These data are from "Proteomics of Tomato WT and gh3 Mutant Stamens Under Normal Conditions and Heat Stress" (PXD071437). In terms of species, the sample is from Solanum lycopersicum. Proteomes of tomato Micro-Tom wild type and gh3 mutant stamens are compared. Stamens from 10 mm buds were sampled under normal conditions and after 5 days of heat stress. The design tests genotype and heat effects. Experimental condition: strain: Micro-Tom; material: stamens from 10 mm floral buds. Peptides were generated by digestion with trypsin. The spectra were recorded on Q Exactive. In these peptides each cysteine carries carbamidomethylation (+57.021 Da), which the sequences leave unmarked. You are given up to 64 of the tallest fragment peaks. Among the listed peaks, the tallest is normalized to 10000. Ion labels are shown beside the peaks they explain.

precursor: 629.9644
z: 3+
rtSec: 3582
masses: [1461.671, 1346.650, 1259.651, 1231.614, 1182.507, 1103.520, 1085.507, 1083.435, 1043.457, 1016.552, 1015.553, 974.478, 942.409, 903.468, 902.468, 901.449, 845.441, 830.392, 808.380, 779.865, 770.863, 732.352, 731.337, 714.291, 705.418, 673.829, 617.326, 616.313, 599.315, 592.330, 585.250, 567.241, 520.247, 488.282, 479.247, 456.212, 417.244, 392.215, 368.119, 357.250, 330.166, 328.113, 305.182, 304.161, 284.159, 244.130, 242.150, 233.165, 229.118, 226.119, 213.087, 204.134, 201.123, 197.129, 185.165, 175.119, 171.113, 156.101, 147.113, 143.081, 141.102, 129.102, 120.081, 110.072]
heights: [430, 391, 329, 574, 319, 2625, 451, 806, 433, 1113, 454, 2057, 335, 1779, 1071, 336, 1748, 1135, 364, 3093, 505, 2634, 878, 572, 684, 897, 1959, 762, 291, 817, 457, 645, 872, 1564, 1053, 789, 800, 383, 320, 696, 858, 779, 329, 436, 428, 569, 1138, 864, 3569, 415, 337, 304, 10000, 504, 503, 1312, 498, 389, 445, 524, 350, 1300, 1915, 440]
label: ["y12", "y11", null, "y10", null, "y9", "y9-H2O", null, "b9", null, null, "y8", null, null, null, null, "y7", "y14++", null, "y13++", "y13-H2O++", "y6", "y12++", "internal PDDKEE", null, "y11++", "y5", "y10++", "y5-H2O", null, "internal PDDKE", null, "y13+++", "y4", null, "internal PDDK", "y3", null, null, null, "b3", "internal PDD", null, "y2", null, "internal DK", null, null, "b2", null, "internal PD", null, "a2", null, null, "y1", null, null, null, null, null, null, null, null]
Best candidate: DITPDDKEELDEALER (prob. 99%)
PTMs: none
Molecular formula: C78H126N20O34
Cleavages seen: 14 of 15
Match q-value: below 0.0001
Source protein: Phosphoenolpyruvate carboxylase (ppc2, A0A3Q7HGM6)
Protein's organism: Solanum lycopersicum
Residues whose order the peaks leave open: D1-I2